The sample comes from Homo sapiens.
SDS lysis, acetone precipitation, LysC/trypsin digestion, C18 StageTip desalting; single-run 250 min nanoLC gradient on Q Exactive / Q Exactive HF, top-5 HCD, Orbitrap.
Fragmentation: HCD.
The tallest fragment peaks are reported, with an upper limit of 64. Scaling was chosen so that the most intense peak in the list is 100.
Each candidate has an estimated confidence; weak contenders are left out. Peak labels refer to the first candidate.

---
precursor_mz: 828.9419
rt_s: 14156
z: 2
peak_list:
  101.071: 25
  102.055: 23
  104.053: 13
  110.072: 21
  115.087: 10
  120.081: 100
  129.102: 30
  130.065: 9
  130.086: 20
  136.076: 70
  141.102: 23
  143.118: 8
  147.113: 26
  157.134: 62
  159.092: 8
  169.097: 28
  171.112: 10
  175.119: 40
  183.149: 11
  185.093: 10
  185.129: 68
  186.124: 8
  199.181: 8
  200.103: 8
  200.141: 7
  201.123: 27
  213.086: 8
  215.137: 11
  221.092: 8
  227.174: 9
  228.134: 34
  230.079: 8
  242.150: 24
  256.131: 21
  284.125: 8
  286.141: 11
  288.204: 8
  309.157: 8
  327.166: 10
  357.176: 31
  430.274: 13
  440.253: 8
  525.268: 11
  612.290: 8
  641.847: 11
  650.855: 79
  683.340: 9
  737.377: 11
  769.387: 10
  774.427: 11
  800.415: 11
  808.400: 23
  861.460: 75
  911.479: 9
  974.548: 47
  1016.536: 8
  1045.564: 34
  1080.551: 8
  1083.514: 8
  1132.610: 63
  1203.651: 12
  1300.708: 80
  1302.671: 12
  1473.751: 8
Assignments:
y13 1300.71
y13++ 650.86
y8 861.46
b2 185.13
y11 1132.61
a2 157.13
y9 974.55
y1 175.12
y10 1045.56
b4 357.18
internal PA 169.10
internal LS 201.12
b3 242.15
internal PA-CO 141.10
internal PAS 256.13
imm M 104.05
y4 430.27
y12 1203.65
y7 774.43
internal LGD 286.14
b6 525.27
y13-H2O++ 641.85
internal LG 171.11
internal PASA 327.17
internal DP-CO 185.09
b8 683.34
y2 288.20
internal LG-CO 143.12
b7 612.29
internal DPA 284.13
internal DP 213.09
internal PASAL 440.25
Likeliest peptide: ALGDPASALSNMVAALR [very strong, 99%]
Molecular formula: C70H121N21O23S
Monoisotopic mass: 1655.8665 Da
Error: +1.7 ppm
Backbone bonds with an ion: 12 of 16
Protein match: Fatty acid synthase (FASN, P49327)
Position in protein: 1321-1337
Taxon: Homo sapiens
Precursor neutral mass: 1655.869 Da
Residues the ladder does not order: A1-L2, N11-V13